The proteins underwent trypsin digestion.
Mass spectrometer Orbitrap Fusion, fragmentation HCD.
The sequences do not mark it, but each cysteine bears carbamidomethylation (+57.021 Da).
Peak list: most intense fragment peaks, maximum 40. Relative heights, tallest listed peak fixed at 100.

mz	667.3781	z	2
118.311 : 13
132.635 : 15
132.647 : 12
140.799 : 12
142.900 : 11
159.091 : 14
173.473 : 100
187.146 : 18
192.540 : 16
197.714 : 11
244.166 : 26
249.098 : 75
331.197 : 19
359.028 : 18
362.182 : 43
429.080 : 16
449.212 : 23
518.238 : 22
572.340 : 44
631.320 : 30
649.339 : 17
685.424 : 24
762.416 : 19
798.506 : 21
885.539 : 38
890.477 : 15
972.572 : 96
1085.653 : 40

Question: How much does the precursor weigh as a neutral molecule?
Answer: It is 1332.742 Da, since (m/z − 1.00728) × 2 gives that value.

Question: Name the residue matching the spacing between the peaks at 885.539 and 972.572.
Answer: The gap equals 87.033 and corresponds to serine (S), which has a residue mass of 87.032.

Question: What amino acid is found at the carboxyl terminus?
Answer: Lysine, written K.

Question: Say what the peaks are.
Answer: 244.166 [y(2) +PK], 331.197 [y(3) +S], 572.340 [y(6) +AGL], 685.424 [y(7) +I], 798.506 [y(8) +L], 885.539 [y(9) +S], 972.572 [y(10) +S], 1085.653 [y(11) +L], 249.098 [b(2) +(-17.03)-QH], 362.182 [b(3) +L], 449.212 [b(4) +S], 762.416 [b(7) +SLI], 890.477 [b(9) +AG], 518.238 [b(5)-H2O], 631.320 [b(6)-H2O]

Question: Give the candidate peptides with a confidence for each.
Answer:
* (-17.03)-QHLSSLIAGLSPK (prob. 99%)

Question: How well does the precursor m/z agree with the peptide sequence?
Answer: The deviation from the calculated m/z of 667.3774 is +1.1 ppm.

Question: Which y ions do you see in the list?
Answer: y2, y3, y6, y7, y8, y9, y10 and y11.

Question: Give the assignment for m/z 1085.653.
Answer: Identity of m/z 1085.653: y(11) - the last 11 residues (LSSLIAGLSPK), charge 1+.